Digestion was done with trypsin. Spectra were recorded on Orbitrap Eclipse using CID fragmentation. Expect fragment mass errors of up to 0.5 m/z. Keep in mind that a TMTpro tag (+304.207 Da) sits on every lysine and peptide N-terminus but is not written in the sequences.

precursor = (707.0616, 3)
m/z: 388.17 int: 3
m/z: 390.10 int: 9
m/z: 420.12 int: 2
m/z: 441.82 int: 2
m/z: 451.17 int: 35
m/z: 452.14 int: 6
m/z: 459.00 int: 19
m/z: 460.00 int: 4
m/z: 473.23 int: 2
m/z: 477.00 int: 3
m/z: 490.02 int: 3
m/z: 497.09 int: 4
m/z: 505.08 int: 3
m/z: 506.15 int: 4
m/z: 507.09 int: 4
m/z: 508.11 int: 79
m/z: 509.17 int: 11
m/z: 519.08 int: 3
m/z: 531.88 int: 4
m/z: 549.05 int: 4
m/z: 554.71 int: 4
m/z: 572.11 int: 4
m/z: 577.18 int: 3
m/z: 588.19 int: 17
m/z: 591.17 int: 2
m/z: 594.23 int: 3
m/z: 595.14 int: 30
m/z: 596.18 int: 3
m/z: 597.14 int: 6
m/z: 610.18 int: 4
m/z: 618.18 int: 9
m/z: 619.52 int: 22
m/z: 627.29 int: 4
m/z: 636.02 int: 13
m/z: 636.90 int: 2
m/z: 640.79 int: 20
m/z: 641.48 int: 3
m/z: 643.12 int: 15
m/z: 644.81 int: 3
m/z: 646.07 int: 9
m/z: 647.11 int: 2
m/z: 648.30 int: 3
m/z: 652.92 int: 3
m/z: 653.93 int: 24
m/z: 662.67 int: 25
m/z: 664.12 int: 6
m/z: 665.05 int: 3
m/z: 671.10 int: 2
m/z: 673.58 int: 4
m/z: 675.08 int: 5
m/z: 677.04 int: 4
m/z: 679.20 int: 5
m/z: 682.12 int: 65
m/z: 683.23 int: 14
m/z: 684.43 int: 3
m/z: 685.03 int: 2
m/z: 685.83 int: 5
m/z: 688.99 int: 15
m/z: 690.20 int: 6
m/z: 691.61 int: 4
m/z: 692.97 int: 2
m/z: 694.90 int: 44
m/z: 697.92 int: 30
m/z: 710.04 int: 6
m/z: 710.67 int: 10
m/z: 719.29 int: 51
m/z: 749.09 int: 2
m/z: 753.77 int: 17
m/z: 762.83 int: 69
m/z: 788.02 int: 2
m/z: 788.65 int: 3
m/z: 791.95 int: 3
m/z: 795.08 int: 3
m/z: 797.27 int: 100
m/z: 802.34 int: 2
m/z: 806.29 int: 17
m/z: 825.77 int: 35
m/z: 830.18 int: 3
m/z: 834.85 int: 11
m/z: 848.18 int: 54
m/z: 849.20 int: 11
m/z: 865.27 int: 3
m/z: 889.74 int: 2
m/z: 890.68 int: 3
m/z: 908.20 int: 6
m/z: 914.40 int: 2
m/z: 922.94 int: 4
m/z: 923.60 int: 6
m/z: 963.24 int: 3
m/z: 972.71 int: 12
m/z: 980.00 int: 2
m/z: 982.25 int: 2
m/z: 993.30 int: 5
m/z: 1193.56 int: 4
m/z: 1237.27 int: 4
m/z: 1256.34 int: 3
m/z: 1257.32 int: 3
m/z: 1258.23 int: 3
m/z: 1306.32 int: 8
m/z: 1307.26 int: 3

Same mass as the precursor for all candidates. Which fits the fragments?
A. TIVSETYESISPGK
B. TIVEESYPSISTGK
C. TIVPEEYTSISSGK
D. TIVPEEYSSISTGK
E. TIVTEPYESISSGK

(E)

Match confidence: near certain
Ions assigned: 451.17 -> y1, 508.11 -> y2, 595.14 -> y3, 682.12 -> y4, 506.15 -> y7²⁺, 588.19 -> y8²⁺, 636.02 -> y9²⁺, 519.08 -> b2, 618.18 -> b3, 619.52 -> b8²⁺, 662.67 -> b9²⁺, 762.83 -> b11²⁺, 806.29 -> b12²⁺, 834.85 -> b13²⁺, 577.18 -> y3-H2O, 865.27 -> y6-NH3, 653.93 -> b9-H2O²⁺, 753.77 -> b11-H2O²⁺, 797.27 -> b12-H2O²⁺, 825.77 -> b13-H2O²⁺, 710.67 -> b10-H2O²⁺ or b10-NH3²⁺, 719.29 -> b4 or b10²⁺, 848.18 -> b5 or y13-H2O²⁺, 452.14 -> y1 iso1, 509.17 -> y2 iso1, 596.18 -> y3 iso1, 683.23 -> y4 iso1